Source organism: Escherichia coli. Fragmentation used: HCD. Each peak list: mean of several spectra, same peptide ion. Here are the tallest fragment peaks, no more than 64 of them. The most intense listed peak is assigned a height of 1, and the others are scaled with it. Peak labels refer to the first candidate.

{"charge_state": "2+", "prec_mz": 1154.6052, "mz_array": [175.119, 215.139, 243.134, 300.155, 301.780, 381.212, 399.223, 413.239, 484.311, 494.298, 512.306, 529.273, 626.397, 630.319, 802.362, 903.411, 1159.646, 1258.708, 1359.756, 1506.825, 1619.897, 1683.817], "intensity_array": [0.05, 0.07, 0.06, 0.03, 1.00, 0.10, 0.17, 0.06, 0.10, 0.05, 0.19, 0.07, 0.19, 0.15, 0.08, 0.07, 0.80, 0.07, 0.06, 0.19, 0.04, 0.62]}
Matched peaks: y1+ = 175.119, y5+ = 529.273, y6+ = 630.319, y8+ = 802.362, y9+ = 903.411, y17+ = 1683.817, b2+ = 243.134, b4+ = 399.223, b5+ = 512.306, b15+ = 1506.825, b4-H2O+ = 381.212, b5-H2O+ = 494.298, a2+ = 215.139, a5+ = 484.311
Peptide call: EIVGLLPAEDAALITGDTPGAER (high, 90%)
Modifications: none
Theoretical neutral mass: 2307.1958 Da
Protein: Putative DNA repair helicase RadD (radD, P33919)
Residues: 267-289
Taxon: Escherichia coli